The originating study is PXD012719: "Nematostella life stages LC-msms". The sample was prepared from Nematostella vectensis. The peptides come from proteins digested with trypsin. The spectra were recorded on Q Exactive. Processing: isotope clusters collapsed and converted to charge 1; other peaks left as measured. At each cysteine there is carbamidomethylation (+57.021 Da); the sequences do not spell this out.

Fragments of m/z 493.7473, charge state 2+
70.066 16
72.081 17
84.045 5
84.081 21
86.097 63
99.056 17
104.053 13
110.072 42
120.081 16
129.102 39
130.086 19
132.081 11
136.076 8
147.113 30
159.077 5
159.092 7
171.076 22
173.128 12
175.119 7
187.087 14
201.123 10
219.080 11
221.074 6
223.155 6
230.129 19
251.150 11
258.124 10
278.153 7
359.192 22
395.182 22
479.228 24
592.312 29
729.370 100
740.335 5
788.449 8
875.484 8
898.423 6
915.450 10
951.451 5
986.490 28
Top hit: AWHLGSGMK
Reliability: 99%
Elemental formula: C44H67N13O11S
Precursor error: -0.3 ppm
Matched intensity: 69%
Cleavages seen: 6 of 8
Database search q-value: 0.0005
Source protein: Sodium/calcium exchanger membrane region domain-containing protein (NEMVEDRAFT_v1g214543, A7SMH8)
Taxon: Nematostella vectensis
Observed mass: 985.480 Da
Stretches of unproven order: G5-G7
Fragment annotation:
147.113: y(1)
278.153: y(2)
479.228: y(5)
592.312: y(6)
729.370: y(7)
915.450: y(8)
258.124: b(2)
395.182: b(3)
129.102: y(1)-H2O
130.086: y(1)-NH3
898.423: y(8)-NH3
230.129: a(2)
986.490: parent
223.155: internal-HL-CO
251.150: internal-HL
84.081: immonium K-NH3
86.097: immonium L/I
104.053: immonium M
110.072: immonium H
159.092: immonium W